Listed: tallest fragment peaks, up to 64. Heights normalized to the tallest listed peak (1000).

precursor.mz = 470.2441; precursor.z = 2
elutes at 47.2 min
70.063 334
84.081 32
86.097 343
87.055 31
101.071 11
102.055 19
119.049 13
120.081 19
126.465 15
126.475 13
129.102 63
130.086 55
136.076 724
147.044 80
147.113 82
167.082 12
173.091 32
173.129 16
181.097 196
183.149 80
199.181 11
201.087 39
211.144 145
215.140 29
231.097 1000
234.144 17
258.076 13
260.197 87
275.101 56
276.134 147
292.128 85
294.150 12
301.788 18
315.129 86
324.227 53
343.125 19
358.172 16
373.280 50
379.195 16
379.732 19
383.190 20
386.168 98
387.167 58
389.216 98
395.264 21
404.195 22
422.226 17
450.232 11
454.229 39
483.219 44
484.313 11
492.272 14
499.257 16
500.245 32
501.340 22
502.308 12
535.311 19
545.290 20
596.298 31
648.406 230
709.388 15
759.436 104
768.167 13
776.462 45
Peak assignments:
y2	231.097
b2	201.087
b3	315.129
b4	386.168
b5	483.219
b6	596.298
b7	709.388
a2	173.091
a4	358.172
internal PII	324.227
internal APII	395.264
imm. P	70.063
imm. L/I	86.097
imm. N	87.055
imm. E	102.055
Interpretation: AENAPIIPD
Confidence in the match: secure, 98%
Chemical formula: C41H66N10O15; Calculated mass: 938.4709 Da; Mass error: +2.9 ppm; Cleavages seen: 6 of 8; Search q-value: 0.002; Protein: Uncharacterized protein (SMACR_01839, A0A8S9A0M4); Neutral mass: 938.474 Da; Specificity: one end was not made by the enzyme; Order not shown by the fragments: A1-E2, P8-D9

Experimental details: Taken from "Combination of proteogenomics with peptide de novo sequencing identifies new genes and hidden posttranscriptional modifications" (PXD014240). Biological source: Sordaria macrospora. Sample details: strain: R19027 (wild type); genotype: wild type; genome: PRJNA391581; material: mycelium; time: 7 days; medium: BMM liquid medium; method: trypsin digestion, pH 8. Peptides were produced with trypsin as the protease.